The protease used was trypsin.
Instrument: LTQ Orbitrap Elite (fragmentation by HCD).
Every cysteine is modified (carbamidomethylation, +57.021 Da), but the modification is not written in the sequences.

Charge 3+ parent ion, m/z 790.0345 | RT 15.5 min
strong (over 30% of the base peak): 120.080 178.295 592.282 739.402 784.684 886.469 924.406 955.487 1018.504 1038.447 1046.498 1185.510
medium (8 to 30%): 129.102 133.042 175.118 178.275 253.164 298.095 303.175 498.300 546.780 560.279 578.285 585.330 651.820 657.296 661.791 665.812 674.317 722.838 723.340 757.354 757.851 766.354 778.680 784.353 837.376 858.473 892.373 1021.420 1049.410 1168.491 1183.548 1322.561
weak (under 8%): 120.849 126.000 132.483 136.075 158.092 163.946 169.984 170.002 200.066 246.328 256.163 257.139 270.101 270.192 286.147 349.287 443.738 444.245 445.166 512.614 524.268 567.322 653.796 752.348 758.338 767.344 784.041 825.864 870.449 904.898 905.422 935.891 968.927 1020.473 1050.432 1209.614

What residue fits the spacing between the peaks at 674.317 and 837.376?
Gap: 163.059 | Match: tyrosine (Y) | Residue mass: 163.063

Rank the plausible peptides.
LRVESPGFCHFNSYNQEQR, probability 99%

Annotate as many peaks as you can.
1038.447 (y8) | 1185.510 (y9) | 1046.498 (b9) | 886.469 (b8) | 924.406 (y7) | 739.402 (b7) | 784.684 (precursor-17^3 M+1) | 1018.504 (a9) | 592.282 (b10^2) | 120.080 (imm F) | 858.473 (a8) | 303.175 (y2) | 837.376 (y6) | 674.317 (y5) | 133.042 (imm C(cam)) | 585.330 (b5) | 784.353 (precursor-17^3) | 723.340 (b12^2 M+1) | 665.812 (b11^2) | 498.300 (b4) | 175.118 (y1) | 722.838 (b12^2) | 1021.420 (y8-17) | 253.164 (b2-17) | 661.791 (y10^2) | 1322.561 (y10) | 1183.548 (b10) | 757.851 (b13-18^2 M+1) | 766.354 (b13^2) | 1168.491 (y9-17) | 298.095 (internal CH) | 892.373 (y14^2) | 657.296 (y5-17) | 560.279 (y4) | 757.354 (b13-18^2) | 270.192 (b2) | 270.101 (internal CH-28) | 904.898 (b15^2) | 935.891 (y15^2) | 136.075 (imm Y) | 158.092 (y1-17) | 286.147 (y2-17) | 567.322 (b5-18) | 443.738 (b8^2) | 968.927 (b16^2)

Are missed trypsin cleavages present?
Count: 1. Location: after R2.

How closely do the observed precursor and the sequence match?
Compared with the calculated m/z (790.0344), the error amounts to +0.1 ppm.